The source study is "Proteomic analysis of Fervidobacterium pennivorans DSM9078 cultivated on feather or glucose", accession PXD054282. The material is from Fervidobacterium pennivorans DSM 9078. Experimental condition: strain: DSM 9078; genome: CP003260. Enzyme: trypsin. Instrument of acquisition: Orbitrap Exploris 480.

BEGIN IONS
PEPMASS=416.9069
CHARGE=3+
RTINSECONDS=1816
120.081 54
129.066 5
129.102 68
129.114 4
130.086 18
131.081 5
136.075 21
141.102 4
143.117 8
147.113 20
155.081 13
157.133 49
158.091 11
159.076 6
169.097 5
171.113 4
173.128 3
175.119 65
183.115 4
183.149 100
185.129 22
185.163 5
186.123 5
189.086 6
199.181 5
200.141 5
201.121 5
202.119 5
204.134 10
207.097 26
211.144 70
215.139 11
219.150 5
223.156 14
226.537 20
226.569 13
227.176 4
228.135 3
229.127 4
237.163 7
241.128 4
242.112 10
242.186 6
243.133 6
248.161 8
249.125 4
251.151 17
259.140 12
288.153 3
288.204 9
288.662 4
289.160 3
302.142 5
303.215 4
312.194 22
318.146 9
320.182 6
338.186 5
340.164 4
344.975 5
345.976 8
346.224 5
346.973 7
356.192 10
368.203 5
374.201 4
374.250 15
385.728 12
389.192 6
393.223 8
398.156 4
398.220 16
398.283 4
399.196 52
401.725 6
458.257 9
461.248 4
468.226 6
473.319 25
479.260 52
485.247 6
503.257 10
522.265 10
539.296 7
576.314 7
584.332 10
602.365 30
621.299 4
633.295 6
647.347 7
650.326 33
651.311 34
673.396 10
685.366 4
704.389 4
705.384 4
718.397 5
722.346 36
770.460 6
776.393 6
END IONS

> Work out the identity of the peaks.
175.119: y1; 303.215: y2; 374.250: y3; 473.319: y4; 237.163: y4++; 602.365: y5; 673.396: y6; 770.460: y7; 385.728: y7++; 251.151: b2; 479.260: b4; 576.314: b5; 288.662: b5++; 647.347: b6; 776.393: b7; 158.091: y1-NH3; 346.224: b3-H2O; 461.248: b4-H2O; 223.156: a2; 129.114: imm R

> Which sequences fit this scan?
HLLDPAEVAKR [99%]

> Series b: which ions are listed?
b2, b4, b5, b6 and b7.

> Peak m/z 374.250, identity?
Ion: y3. m/z: 374.250. Corresponds to the last 3 residues (AKR), charge 1+.

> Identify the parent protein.
DNA ligase (ligA, H9UB41), residues 204 to 214.

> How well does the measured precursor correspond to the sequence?
+0.2 ppm, based on a calculated m/z of 416.9068.